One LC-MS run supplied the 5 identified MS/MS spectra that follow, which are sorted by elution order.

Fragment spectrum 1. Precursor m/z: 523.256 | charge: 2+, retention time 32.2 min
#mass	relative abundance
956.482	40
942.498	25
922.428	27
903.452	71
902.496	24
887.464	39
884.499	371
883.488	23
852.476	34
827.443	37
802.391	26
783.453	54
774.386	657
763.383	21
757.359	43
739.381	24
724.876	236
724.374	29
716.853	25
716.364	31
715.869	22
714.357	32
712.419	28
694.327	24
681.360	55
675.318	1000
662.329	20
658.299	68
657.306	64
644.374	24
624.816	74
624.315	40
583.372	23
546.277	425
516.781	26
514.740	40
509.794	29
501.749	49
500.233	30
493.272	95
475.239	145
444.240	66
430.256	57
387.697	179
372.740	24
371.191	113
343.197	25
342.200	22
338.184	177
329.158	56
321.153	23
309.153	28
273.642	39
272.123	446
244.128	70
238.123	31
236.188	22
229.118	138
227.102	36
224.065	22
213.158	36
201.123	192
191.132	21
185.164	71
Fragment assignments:
- y2 +YR, 338.184
- y3 +H, 475.239
- y4 +A, 546.277
- y4^2, 273.642
- y5 +E, 675.318
- y6 +V, 774.386
- y6^2, 387.697
- y7 +I, 887.464
- y7^2, 444.240
- b2 +(carb)-DI, 272.123
- b3 +V, 371.191
- b4 +E, 500.233
- y2-NH3, 321.153
- y5-H2O, 657.306
- y5-NH3, 658.299
- y5-H2O^2, 329.158
- y6-NH3, 757.359
- a2, 244.128
- a3, 343.197
- p-NH3^2, 514.740
- int. IV-CO, 185.164
- int. VE-CO, 201.123
- int. IV, 213.158
- int. VE, 229.118
- int. IVE, 342.200
Assignment: (carb)-DIVEAHYR [confident]

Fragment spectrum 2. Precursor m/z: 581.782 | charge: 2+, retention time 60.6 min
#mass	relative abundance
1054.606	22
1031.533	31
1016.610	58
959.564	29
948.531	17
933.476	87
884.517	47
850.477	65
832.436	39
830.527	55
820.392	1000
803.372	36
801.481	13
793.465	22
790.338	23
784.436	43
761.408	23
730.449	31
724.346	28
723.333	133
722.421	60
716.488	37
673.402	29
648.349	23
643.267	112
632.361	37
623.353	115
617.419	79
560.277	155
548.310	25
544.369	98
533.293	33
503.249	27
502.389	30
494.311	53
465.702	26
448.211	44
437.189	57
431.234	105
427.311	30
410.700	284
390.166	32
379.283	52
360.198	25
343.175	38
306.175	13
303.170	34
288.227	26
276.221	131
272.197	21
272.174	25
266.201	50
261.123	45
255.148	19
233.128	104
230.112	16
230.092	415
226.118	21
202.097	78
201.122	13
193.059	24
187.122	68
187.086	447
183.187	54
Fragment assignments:
- y3 +GQR, 360.198
- y4 +A, 431.234
- y5 +E, 560.277
- y6 +Y, 723.333
- y7 +P, 820.392
- y7^2, 410.700
- y8 +L, 933.476
- b1 +(carb)-W, 230.092
- b2 +L, 343.175
- b6, 803.372
- a1, 202.097
- int. PY-CO, 233.128
- int. PY, 261.123
- int. PYE, 390.166
- int. LPYE, 503.249
Assignment: (carb)-WLPYEAGQR [confident]

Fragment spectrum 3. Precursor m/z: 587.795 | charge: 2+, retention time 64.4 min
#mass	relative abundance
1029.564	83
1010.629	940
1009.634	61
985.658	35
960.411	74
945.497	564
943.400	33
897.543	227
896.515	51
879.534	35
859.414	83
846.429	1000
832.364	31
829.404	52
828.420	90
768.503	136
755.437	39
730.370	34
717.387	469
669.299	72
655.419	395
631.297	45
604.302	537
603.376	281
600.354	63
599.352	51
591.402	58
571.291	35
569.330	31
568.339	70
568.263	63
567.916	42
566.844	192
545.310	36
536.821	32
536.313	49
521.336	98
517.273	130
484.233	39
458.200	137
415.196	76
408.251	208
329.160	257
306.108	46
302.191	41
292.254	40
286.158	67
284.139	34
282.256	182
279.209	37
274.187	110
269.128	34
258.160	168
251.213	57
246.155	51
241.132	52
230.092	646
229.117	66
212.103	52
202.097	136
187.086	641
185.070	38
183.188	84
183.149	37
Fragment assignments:
- y2 +VR, 274.187
- y4 +NE, 517.273
- y5 +S, 604.302
- y6 +I, 717.387
- y7 +E, 846.429
- y8 +V, 945.497
- b1 +(carb)-W, 230.092
- b2 +V, 329.160
- b3 +E, 458.200
- b4 +I, 571.291
- y7-H2O, 828.420
- y7-NH3, 829.404
- a1, 202.097
- int. VE, 229.117
Assignment: (carb)-WVEISNEVR [confident]

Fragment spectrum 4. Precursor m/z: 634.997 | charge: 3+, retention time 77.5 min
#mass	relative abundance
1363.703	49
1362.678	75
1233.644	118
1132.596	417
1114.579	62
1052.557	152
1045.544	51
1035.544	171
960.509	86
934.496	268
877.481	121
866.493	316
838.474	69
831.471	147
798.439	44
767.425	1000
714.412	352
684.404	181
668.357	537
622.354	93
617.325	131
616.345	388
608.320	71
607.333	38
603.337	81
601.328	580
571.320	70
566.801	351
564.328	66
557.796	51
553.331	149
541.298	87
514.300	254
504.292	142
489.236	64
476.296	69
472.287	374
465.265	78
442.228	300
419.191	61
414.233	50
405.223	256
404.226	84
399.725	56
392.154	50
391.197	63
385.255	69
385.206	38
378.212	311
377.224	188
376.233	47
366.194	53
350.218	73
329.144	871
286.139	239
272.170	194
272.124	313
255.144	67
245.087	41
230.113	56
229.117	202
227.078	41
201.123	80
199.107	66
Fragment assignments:
- y2 +PR, 272.170
- y3 +L, 385.255
- y4 +S, 472.287
- y5 +E, 601.328
- y6 +I, 714.412
- y7 +Y, 877.481
- y8 +G, 934.496
- y9 +T, 1035.544
- y10 +P, 1132.596
- y10^2, 566.801
- y11 +T, 1233.644
- y11^2, 617.325
- y12 +E, 1362.678
- b2 +(carb)-LD, 272.124
- b3 +G, 329.144
- b4 +L, 442.228
- b5 +V, 541.298
- y2-NH3, 255.144
- y10-H2O, 1114.579
- y10-H2O^2, 557.796
- y11-H2O^2, 608.320
- a4, 414.233
- int. TP, 199.107
- int. SL, 201.123
- int. VE, 229.117
- int. DGL, 286.139
- int. DGLV, 385.206
- int. PTGY, 419.191
Assignment: (carb)-LDGLVETPTGYIESLPR [confident]

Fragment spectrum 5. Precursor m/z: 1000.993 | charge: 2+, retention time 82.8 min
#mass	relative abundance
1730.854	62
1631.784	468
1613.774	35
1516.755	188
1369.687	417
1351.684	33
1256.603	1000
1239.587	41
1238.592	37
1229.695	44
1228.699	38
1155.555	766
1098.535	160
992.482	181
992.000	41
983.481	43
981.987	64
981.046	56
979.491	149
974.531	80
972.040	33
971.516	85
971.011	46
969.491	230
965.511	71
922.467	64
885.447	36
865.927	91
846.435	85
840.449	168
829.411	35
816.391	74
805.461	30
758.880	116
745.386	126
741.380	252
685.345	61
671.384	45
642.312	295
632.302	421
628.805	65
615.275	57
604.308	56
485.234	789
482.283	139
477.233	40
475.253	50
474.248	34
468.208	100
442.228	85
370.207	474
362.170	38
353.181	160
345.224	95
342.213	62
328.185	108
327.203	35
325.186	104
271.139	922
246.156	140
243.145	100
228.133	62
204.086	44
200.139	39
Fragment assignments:
- y2 +AR, 246.156
- y3 +V, 345.224
- y4 +H, 482.283
- y5 +C(cam), 642.312
- y6 +V, 741.380
- y7 +V, 840.449
- y8 +E, 969.491
- y9 +E, 1098.535
- y10 +G, 1155.555
- y11 +T, 1256.603
- y11^2, 628.805
- y12 +L, 1369.687
- y12^2, 685.345
- y13 +F, 1516.755
- y13^2, 758.880
- y14 +D, 1631.784
- y14^2, 816.391
- y15 +V, 1730.854
- y15^2, 865.927
- y16^2 +L, 922.467
- b2 +(carb)-NL, 271.139
- b3 +V, 370.207
- b4 +D, 485.234
- b5 +F, 632.302
- b6 +L, 745.386
- b7 +T, 846.435
- y11-H2O, 1238.592
- y12-H2O, 1351.684
- y14-H2O, 1613.774
- b3-NH3, 353.181
- b4-NH3, 468.208
- b5-NH3, 615.275
- b7-NH3, 829.411
- b8-H2O, 885.447
- a2, 243.145
- a3, 342.213
- a5, 604.308
- p-NH3^2, 992.482
- int. LVD, 328.185
- int. VDF, 362.170
- int. LVDF, 475.253
- int. DFLT, 477.233
- y11-H2O iso1, 1239.587
Assignment: (carb)-NLVDFLTGEEVVC(cam)HVAR [confident]

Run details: The specimen is from Homo sapiens. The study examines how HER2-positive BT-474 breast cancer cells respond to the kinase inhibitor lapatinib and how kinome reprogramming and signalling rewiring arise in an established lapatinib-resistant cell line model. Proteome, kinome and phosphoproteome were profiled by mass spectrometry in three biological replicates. Recorded for this sample: strain: BT-474; material: cultured breast cancer cells; extract: full proteome, hydrophilic strong anion exchange fractionation; fraction: 15. The sample was digested using trypsin. Fragmented using HCD.